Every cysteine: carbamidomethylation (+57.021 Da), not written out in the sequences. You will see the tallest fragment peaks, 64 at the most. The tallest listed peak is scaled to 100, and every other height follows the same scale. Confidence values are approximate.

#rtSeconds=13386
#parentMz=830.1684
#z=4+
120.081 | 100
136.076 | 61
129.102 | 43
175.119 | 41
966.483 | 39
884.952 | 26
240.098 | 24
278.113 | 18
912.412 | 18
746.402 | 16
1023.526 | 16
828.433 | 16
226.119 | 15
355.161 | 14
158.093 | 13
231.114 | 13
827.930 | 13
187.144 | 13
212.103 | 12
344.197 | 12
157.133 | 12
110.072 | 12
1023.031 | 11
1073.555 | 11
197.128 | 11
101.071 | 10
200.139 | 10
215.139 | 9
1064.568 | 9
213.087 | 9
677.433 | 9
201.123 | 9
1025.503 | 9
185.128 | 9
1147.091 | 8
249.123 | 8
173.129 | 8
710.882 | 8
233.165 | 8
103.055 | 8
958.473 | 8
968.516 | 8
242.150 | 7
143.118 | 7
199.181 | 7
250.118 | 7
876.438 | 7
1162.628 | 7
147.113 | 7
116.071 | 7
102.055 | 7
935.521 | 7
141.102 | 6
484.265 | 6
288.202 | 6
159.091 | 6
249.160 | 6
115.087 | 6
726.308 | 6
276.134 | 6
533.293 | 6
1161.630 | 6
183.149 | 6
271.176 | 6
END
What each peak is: y1 (175.119); y2 (288.202); y5 (677.433); y7 (935.521); y11++ (710.882); y12++ (746.402); y13++ (827.930); y14++ (884.952); y15++ (966.483); y16++ (1023.031); y17++ (1073.555); y18++ (1147.091); b6 (726.308); b8 (912.412); b9 (1025.503); y1-NH3 (158.093); y2-NH3 (271.176); y14-NH3++ (876.438); TL-CO internal (187.144); TL-H2O internal (197.128); TL internal (215.139); FT-H2O internal (231.114); FT internal (249.123); YN-CO internal (250.118); YN internal (278.113); imm(Q) (101.071); imm(E) (102.055); imm(F) (120.081); imm(Y) (136.076); y13++ isotope (828.433); y16++ isotope (1023.526)
Proposed peptide: STKFM[Oxidation]DSVIFTLYNYASNQREEYLLLR
Probability: 0.99
Mods: oxidation on M5; Theoretical neutral mass: 3316.6438 Da; Taxon: Homo sapiens

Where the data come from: The sample was taken from Homo sapiens. Sample conditions: strain: HUVEC (primary human umbilical vein endothelial cells); material: endothelial cells; extract: cytoplasmic protein fraction; treatment: untreated control; method: Q Exactive, data-dependent acquisition, label-free. Proteolysis: trypsin. Fragmentation technique: HCD.